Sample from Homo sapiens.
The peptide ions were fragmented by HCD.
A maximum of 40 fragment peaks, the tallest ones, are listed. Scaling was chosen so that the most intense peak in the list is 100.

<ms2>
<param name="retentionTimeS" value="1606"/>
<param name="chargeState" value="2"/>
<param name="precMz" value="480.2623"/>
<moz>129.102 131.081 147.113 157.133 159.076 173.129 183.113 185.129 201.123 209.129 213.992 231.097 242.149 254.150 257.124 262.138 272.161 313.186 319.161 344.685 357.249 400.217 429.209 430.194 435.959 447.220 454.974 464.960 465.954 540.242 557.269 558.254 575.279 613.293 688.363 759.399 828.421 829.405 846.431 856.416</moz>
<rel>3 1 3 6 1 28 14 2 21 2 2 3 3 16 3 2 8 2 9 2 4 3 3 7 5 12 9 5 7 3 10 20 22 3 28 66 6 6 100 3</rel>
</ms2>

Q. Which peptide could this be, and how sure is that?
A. {"ISAIQQGDK": "confident, 99%"}

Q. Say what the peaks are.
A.
mz,ion
129.102,y1-H2O
131.081,internal-SA-CO
147.113,y1
157.133,internal-AI-CO
159.076,internal-SA
173.129,a2
183.113,b2-H2O
185.129,internal-AI
201.123,b2
242.149,internal-IQ
254.150,b3-H2O
257.124,internal-QQ
262.138,y2
272.161,b3
313.186,internal-AIQ
319.161,y3
344.685,y6^2
400.217,internal-SAIQ
429.209,y4-H2O
430.194,y4-NH3
447.220,y4
557.269,y5-H2O
558.254,y5-NH3
575.279,y5
688.363,y6
759.399,y7
828.421,y8-H2O
829.405,y8-NH3
846.431,y8